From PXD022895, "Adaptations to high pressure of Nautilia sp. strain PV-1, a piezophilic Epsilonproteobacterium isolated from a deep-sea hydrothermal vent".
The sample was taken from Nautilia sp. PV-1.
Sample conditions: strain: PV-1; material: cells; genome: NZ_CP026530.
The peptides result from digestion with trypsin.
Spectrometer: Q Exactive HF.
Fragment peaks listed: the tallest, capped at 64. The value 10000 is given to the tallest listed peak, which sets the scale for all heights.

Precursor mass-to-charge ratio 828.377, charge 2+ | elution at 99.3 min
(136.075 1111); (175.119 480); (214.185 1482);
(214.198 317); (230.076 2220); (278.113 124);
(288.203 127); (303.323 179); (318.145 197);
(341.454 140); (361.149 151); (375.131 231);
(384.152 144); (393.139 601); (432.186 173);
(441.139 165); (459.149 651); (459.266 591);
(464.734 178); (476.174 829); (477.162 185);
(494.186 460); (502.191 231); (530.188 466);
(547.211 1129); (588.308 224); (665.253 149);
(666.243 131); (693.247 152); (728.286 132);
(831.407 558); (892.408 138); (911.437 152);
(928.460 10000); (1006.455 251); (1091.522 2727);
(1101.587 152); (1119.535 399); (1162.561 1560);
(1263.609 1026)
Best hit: DNYTAYPGWEGNIR (99%)
Modified residues: none
Elemental formula: C74H102N20O24
Matched intensity: 82%
Backbone bonds with an ion: 10 of 13
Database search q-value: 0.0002
Neutral mass: 1654.739 Da
Fragment annotation: immonium Y at 136.075, y1 at 175.119, b2 at 230.076, internal-NY at 278.113, y2 at 288.203, internal-YPG at 318.145, b3-H2O at 375.131, b3 at 393.139, y4 at 459.266, y8²⁺ at 464.734, b4-H2O at 476.174, b4-NH3 at 477.162, b4 at 494.186, b5-H2O at 547.211, y5 at 588.308, b6 at 728.286, y7 at 831.407, y8-NH3 at 911.437, y8 at 928.460, y9 at 1091.522, y10 at 1162.561, y11 at 1263.609